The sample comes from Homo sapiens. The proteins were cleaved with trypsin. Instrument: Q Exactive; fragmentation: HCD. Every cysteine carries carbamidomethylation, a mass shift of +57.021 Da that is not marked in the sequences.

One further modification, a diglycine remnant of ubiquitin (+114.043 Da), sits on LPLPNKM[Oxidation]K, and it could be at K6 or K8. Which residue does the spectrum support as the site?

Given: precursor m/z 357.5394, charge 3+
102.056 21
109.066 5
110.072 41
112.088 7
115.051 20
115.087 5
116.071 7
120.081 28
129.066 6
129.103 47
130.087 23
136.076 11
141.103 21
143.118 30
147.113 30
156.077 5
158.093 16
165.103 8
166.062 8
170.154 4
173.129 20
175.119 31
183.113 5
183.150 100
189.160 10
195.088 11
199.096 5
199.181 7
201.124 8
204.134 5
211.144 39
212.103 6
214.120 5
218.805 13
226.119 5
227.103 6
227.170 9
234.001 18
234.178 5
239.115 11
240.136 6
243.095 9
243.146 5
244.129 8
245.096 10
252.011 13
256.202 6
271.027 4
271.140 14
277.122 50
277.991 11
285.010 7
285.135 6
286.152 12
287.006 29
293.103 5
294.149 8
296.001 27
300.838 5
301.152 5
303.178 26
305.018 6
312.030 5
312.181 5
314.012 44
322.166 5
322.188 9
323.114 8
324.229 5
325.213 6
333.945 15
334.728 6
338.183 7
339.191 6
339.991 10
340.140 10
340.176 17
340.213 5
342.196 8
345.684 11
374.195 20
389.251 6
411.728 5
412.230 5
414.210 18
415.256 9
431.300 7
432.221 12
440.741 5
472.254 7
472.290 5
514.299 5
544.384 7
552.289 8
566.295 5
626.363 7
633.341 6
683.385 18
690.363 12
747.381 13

y1 at 147.113 and y2 at 294.149: consistent with K6, not with K8. Site: K6. Peptide: LPLPNK[GG]M[Oxidation]K.

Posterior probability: 95%
Peak annotations: y1-H2O = 129.103, y1-NH3 = 130.087, y1 = 147.113, a2 = 183.150, b2 = 211.144, y2-NH3 = 277.122, y2 = 294.149, b3 = 324.229, y5-CH4SO++ = 342.196, y5++ = 374.195, y3-CH4SO = 472.290, y5-CH4SO = 683.385, y5 = 747.381